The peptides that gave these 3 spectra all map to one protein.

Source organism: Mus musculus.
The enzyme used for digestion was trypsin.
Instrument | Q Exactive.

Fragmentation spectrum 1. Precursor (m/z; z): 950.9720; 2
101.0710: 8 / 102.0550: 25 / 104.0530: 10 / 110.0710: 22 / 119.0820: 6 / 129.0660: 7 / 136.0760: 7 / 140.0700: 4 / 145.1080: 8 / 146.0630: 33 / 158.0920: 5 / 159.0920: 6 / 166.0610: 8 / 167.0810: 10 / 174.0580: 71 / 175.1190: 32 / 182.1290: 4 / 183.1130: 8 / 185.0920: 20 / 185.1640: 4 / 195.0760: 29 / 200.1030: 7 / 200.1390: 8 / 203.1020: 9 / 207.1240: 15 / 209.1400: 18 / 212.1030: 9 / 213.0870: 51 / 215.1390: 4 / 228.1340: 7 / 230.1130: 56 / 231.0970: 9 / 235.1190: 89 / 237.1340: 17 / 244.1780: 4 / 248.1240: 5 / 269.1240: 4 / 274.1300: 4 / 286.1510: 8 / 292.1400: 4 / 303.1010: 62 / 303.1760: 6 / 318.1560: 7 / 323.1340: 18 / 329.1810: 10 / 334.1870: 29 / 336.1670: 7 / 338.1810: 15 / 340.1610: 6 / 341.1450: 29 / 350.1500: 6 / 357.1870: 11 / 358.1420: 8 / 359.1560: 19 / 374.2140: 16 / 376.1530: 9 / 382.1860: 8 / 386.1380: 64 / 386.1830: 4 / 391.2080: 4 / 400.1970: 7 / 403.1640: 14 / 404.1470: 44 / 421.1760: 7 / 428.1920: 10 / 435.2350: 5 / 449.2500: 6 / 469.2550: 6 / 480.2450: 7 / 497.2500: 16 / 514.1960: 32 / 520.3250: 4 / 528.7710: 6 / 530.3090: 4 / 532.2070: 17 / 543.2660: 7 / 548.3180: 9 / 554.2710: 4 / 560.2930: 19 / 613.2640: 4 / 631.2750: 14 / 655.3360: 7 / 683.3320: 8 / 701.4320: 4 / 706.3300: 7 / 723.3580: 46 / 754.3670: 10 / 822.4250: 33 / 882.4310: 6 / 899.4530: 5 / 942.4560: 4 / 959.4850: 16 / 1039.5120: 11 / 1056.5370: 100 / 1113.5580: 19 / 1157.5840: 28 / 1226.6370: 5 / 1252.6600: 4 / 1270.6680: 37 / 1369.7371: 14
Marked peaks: 101.0710 is imm. Q | 102.0550 is imm. E | 104.0530 is imm. M | 110.0710 is imm. H | 136.0760 is imm. Y | 146.0630 is a1 | 158.0920 is y1-NH3 | 159.0920 is imm. W | 174.0580 is b1 | 175.1190 is y1 | 200.1030 is internal AQ | 200.1390 is internal QV-CO | 203.1020 is internal ET-CO | 207.1240 is internal PH-CO | 209.1400 is internal HV-CO | 212.1030 is internal TQ-H2O | 213.0870 is internal ET-H2O | 215.1390 is internal LT | 228.1340 is internal QV | 230.1130 is internal TQ | 231.0970 is internal ET | 235.1190 is internal PH | 237.1340 is internal HV | 286.1510 is y2-NH3 | 303.1010 is b2 | 303.1760 is y2 | 318.1560 is internal TPH-H2O | 329.1810 is internal TQV | 334.1870 is internal PHV | 336.1670 is internal TPH | 341.1450 is internal ETQ-H2O | 350.1500 is internal YW | 357.1870 is y3-NH3 | 359.1560 is internal ETQ | 374.2140 is y3 | 376.1530 is a3 | 386.1380 is b3-H2O | 386.1830 is internal WAQ | 400.1970 is internal HVY | 404.1470 is b3 | 435.2350 is internal TPHV | 449.2500 is internal LTPH | 480.2450 is y7++ | 497.2500 is internal PHVY | 514.1960 is b4-H2O | 528.7710 is y8++ | 532.2070 is b4 | 543.2660 is y4-NH3 | 560.2930 is y4 | 613.2640 is b5-H2O | 631.2750 is b5 | 683.3320 is internal PHVYW | 706.3300 is y5-NH3 | 723.3580 is y5 | 754.3670 is internal PHVYWA | 822.4250 is y6 | 942.4560 is b8 | 959.4850 is y7 | 1039.5120 is y8-NH3 | 1056.5370 is y8 | 1157.5840 is y9 | 1252.6600 is y10-H2O | 1270.6680 is y10 | 1369.7371 is y11
Call: (+42.01)-METQVLTPHVYWAQR [0.99]

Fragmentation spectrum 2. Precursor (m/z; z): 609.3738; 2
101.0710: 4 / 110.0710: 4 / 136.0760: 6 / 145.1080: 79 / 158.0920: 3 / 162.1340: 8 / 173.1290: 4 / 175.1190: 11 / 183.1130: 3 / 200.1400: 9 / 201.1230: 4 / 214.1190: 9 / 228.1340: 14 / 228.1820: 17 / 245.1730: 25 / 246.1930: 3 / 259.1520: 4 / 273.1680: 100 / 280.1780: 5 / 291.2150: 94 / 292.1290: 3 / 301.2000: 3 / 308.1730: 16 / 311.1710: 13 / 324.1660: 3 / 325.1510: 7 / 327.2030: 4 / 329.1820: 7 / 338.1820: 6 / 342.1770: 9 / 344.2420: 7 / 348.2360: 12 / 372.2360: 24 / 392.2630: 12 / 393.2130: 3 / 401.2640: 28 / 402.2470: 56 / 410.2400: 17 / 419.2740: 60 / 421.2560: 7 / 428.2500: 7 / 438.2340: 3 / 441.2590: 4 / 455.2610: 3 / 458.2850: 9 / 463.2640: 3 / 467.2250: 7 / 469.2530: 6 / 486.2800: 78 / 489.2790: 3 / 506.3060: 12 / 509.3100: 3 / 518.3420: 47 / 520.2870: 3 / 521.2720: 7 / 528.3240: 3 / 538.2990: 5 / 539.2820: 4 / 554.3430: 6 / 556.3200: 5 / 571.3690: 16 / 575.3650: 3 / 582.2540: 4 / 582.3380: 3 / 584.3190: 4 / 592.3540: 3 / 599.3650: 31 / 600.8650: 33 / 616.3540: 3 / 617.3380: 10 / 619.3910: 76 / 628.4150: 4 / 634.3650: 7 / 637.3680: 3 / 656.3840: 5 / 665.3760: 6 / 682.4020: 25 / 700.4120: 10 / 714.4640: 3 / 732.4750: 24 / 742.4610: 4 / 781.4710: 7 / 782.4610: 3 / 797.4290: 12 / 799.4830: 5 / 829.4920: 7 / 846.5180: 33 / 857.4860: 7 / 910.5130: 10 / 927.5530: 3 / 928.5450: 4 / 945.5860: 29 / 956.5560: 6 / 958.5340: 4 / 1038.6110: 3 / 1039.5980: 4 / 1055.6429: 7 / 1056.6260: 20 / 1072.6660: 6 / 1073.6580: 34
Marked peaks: 101.0710 is imm. Q | 145.1080 is cleaved tag | 173.1290 is internal TV-CO | 183.1130 is internal TV-H2O | 200.1400 is internal NI-CO | 201.1230 is internal TV | 214.1190 is internal VN | 228.1340 is internal NI | 245.1730 is a1 | 273.1680 is b1 | 291.2150 is y1 | 311.1710 is internal NIT-H2O | 327.2030 is internal VNI | 329.1820 is internal NIT | 344.2420 is a2 | 372.2360 is b2 | 401.2640 is y2-H2O | 402.2470 is y2-NH3 | 419.2740 is y2 | 428.2500 is internal VNIT | 458.2850 is a3 | 469.2530 is b3-NH3 | 486.2800 is b3 | 518.3420 is y3 | 571.3690 is a4 | 582.3380 is b4-NH3 | 599.3650 is b4 | 600.8650 is p-NH3++ | 619.3910 is y4 | 682.4020 is b5-H2O | 700.4120 is b5 | 714.4640 is y5-H2O | 732.4750 is y5 | 781.4710 is b6-H2O | 782.4610 is b6-NH3 | 799.4830 is b6 | 829.4920 is y6-NH3 | 846.5180 is y6 | 910.5130 is b7-NH3 | 945.5860 is y7
Call: (+144.10)-QVNITVQK(+144.10) [0.99]

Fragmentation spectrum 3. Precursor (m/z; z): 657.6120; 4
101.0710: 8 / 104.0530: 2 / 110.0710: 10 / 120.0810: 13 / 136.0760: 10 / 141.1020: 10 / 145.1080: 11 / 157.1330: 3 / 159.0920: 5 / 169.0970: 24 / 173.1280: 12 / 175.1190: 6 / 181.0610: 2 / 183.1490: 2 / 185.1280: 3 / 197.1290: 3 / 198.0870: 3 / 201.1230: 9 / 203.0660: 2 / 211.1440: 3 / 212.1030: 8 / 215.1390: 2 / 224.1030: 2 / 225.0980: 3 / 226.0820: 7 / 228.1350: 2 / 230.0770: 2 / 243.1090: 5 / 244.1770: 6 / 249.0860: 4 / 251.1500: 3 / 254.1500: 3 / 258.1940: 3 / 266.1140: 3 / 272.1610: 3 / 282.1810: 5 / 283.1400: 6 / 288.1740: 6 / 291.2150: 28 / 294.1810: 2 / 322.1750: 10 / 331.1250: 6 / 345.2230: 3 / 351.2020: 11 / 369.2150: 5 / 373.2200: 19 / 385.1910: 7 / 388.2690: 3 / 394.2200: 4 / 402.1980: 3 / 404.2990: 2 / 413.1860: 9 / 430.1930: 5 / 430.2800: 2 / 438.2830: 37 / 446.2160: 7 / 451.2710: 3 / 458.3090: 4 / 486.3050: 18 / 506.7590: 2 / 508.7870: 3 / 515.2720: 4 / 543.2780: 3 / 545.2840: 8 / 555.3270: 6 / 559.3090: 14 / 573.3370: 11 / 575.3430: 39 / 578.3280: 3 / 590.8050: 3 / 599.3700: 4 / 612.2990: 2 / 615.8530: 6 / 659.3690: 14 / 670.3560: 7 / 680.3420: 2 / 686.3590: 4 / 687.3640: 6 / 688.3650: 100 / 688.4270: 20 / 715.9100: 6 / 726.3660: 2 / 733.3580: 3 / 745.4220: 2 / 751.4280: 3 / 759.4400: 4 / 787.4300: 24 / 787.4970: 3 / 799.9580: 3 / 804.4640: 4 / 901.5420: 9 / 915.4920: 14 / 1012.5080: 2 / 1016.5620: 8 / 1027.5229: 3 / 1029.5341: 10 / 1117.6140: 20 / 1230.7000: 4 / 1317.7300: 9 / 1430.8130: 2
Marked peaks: 101.0710 is imm. Q | 110.0710 is imm. H | 120.0810 is imm. F | 141.1020 is internal PA-CO | 145.1080 is cleaved tag | 157.1330 is internal AI-CO | 169.0970 is internal PA | 173.1280 is internal LS-CO | 185.1280 is internal AI | 197.1290 is internal IT-H2O | 201.1230 is internal LS | 203.0660 is internal SD | 212.1030 is internal NP | 215.1390 is internal IT | 228.1350 is internal VQ | 230.0770 is internal DN | 243.1090 is internal QN | 244.1770 is b1 | 251.1500 is internal LH | 254.1500 is internal AIS-H2O | 272.1610 is internal AIS | 282.1810 is internal PAI | 283.1400 is internal NPA | 288.1740 is y3++ | 291.2150 is y1 | 331.1250 is internal TDN | 345.2230 is a2 | 369.2150 is internal PAIS | 373.2200 is b2 | 430.1930 is internal SDVQ | 438.2830 is y2 | 451.2710 is y6++ | 458.3090 is a3 | 486.3050 is b3 | 508.7870 is y7++ | 555.3270 is b4-H2O | 559.3090 is y8++ | 573.3370 is b4 | 575.3430 is y3 | 615.8530 is y9++ | 659.3690 is y10++ | 670.3560 is b5-H2O | 688.3650 is b5 | 688.4270 is y4 | 715.9100 is y11++ | 751.4280 is y12++ | 759.4400 is a6 | 787.4300 is b6 | 787.4970 is y5 | 799.9580 is y13++ | 901.5420 is y6 | 915.4920 is b7 | 1012.5080 is b8-NH3 | 1016.5620 is y7 | 1029.5341 is b8 | 1117.6140 is y8 | 1230.7000 is y9 | 1317.7300 is y10 | 1430.8130 is y11
Call: (+144.10)-VELSDVQNPAISITDNVLHFK(+144.10) [0.99]

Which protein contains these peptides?
Very-long-chain (3R)-3-hydroxyacyl-CoA dehydratase 3 (Hacd3, Q8K2C9).

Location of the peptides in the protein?
METQVLTPHVYWAQR (1-15), VELSDVQNPAISITDNVLHFK (23-43), QVNITVQK (77-84).

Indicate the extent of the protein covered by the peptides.
Covered: 44 of 362 residues = 12%.